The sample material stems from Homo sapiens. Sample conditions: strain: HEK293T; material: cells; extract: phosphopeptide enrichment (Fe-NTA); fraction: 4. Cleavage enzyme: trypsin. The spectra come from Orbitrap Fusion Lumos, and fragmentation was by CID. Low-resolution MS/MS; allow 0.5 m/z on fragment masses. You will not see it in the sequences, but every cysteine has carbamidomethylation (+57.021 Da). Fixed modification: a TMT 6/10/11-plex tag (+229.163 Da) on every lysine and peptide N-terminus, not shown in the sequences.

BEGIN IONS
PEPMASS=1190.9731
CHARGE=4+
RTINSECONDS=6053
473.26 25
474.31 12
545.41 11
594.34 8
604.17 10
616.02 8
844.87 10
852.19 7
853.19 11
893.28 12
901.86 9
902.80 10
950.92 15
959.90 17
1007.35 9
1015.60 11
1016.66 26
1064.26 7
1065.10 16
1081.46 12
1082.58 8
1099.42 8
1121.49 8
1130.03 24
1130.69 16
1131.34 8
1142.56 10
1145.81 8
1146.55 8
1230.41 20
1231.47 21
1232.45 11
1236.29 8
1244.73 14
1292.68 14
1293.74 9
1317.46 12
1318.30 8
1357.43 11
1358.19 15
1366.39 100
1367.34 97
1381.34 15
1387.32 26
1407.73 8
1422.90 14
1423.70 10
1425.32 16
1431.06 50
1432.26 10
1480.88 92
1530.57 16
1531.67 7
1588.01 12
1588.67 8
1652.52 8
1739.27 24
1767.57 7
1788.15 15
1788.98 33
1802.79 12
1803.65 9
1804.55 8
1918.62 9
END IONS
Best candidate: FSEMM(+15.99)NNMGGDEDVDLPEVDGADDDS(+79.97)QDSDDEKMPDLE, 0.40; FSEM(+15.99)MNNMGGDEDVDLPEVDGADDDS(+79.97)QDSDDEKMPDLE, 0.40; FSEM(+15.99)MNNMGGDEDVDLPEVDGADDDSQDS(+79.97)DDEKMPDLE, 0.10
Same sequence; the site is what is uncertain.
Protein match: Prostaglandin E synthase 3 (PTGES3, Q15185) | Protein positions: 123-160 | Species: Homo sapiens | Measured neutral mass: 4759.863 Da
Peak labels (top candidate): y22++ = 1366.39 | y24-H3PO4++ = 1431.06 | y4 = 473.26 | b8 = 1230.41 | y23++ = 1422.90 | b7-H2O = 1081.46 | y21++ or y22-H3PO4++ = 1317.46 | b14 = 1802.79 | y5 = 604.17 | b14 iso1 = 1803.65 | b12 = 1588.67 | b7 = 1099.42 | b7-H2O iso1 = 1082.58 | y18++ = 1145.81 | y10 = 1407.73 | b8++ = 616.02 | b20++ = 1236.29